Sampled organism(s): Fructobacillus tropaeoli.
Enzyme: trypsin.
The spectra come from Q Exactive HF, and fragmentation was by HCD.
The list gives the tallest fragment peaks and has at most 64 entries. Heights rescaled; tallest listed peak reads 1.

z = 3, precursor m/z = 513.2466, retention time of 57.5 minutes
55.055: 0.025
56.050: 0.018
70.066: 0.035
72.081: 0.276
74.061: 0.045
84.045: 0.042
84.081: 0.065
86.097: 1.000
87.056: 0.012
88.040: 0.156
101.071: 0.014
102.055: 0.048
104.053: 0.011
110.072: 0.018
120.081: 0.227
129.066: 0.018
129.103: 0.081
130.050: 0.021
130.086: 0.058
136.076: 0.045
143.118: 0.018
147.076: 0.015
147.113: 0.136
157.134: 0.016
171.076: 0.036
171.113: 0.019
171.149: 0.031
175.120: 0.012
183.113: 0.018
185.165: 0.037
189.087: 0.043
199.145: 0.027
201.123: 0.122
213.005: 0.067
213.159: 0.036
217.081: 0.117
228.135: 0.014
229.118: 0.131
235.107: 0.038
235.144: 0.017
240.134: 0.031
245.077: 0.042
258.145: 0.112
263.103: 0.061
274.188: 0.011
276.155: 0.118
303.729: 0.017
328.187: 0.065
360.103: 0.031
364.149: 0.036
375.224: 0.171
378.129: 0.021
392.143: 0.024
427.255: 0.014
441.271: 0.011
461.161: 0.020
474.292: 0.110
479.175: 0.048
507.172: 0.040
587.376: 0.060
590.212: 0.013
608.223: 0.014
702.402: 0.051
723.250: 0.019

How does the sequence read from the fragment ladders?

Precursor m/z 513.2466, charge 3+, neutral mass 1536.718 Da.

In the y series, reading runs from the C-terminus and begins at water plus a proton (19.018):
y1 147.113: +128.095 = K
y2 276.155: +129.042 = E
y3 375.224: +99.069 = V
y4 474.292: +99.068 = V
y5 587.376: +113.084 = L/I
y6 702.402: +115.026 = D
How far from the last y ion to MH+? 835.32 = an open gap

Beginning at a proton (1.007), read the b ions from the N-terminus:
b2 217.081: +216.074 = a gap (could be C + L/I, or D + T, or E + S, in either order)
b3 364.149: +147.068 = F
b4 479.175: +115.026 = D
b5 608.223: +129.048 = E
b6 723.250: +115.027 = D

Between the cleavages of b 723.250 and y 702.402, by the precursor mass: 113.08 = L/I

These steps get as far as [216.074]FDEDLDLVVEK, leaving the gaps open. Each L may be isoleucine.

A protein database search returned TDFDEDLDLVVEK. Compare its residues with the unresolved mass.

Gap 216.074 -> TD (216.075)
Peptide mass: 1536.720 Da (calculated).

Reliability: 0.99
Explained peaks:
* 86.097 = imm L/I
* 72.081 = imm V
* 120.081 = imm F
* 375.224 = y3
* 88.040 = imm D
* 147.113 = y1
* 229.118 = int(DL)
* 201.123 = int(DL-CO)
* 276.155 = y2
* 217.081 = b2
* 258.145 = y2-H2O
* 474.292 = y4
* 129.103 = y1-H2O
* 84.081 = imm K-NH3
* 328.187 = int(DLV)
* 263.103 = int(DF)
* 587.376 = y5
* 130.086 = y1-NH3
* 702.402 = y6
* 479.175 = b4
* 102.055 = imm E
* 74.061 = y1^2+
* 189.087 = a2
* 245.077 = int(DE)
* 84.045 = imm E-H2O
* 507.172 = int(DFDE)
* 235.107 = int(DF-CO)
* 185.165 = int(LV-CO)
* 364.149 = b3
* 213.159 = int(LV)
* 171.149 = int(VV-CO)
* 360.103 = int(DED)
* 199.145 = int(VV)
* 392.143 = int(FDE)
* 378.129 = int(DFD)
* 461.161 = b4-H2O
* 723.250 = b6
* 608.223 = b5
* 427.255 = int(DLVV)
* 590.212 = b5-H2O
* 441.271 = int(LDLV)